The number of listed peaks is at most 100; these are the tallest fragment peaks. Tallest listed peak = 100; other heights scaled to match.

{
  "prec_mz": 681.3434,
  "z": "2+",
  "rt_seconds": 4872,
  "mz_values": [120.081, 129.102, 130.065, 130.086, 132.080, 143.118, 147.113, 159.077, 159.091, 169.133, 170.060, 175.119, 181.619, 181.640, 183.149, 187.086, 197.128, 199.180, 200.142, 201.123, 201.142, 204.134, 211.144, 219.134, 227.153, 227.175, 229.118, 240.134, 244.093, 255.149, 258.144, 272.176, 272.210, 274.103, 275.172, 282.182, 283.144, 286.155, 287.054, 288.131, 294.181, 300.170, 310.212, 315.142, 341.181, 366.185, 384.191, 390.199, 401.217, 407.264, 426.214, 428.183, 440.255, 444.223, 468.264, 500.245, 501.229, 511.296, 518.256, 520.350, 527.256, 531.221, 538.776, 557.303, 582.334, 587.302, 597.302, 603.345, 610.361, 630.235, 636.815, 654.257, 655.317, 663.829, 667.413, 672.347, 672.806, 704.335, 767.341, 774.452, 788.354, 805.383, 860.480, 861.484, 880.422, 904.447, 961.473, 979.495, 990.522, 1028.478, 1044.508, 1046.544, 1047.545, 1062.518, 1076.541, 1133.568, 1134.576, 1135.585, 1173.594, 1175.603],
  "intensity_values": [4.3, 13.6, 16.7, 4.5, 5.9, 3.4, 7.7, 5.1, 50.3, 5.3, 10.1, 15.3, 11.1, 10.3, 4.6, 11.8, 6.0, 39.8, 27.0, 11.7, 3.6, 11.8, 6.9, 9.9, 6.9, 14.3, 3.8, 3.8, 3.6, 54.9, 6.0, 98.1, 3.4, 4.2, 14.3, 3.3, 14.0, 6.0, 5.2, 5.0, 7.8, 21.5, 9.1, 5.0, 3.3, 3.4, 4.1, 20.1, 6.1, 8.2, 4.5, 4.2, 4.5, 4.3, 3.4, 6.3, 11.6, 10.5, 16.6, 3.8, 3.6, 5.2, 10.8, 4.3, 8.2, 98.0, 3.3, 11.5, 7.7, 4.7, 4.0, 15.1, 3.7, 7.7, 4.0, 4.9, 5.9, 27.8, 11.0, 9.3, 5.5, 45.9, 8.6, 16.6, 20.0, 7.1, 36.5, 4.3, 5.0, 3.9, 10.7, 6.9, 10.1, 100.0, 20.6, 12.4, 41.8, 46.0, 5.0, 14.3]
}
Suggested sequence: WLTGVTWQDAGK (confidence 99%)
Molecular formula: C63H92N16O18; Calculated mass: 1360.6776 Da; Matched intensity: 40%; Bond coverage: 11 of 11; Termini: one end was not made by the enzyme; Residues the ladder does not order: none
Annotated peaks: y1-H2O 129.10 | y1-NH3 130.09 | y1 147.11 | imm W 159.09 | y2 204.13 | internal-DAG 244.09 | y3-NH3 258.14 | a2 272.18 | y3 275.17 | b2 300.17 | y4 390.20 | b3 401.22 | internal-GVTW 444.22 | y5-H2O 500.25 | y5-NH3 501.23 | y5 518.26 | internal-TWQD 531.22 | b5 557.30 | y6 704.34 | y7-NH3 788.35 | y7 805.38 | y8 904.45 | y9 961.47 | y10-H2O 1044.51 | y10 1062.52 | y11 1175.60

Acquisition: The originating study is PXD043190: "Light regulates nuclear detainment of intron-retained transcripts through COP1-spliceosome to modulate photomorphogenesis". The sample was sourced from Arabidopsis thaliana. Conditions of this sample: genotype: DCS2 overexpression (YFP tag); treatment: immunoprecipitation bait DCS2 (YFP tag). Proteins were proteolysed with trypsin. The peptide ions were fragmented by HCD; the mass spectrometer was Orbitrap Fusion.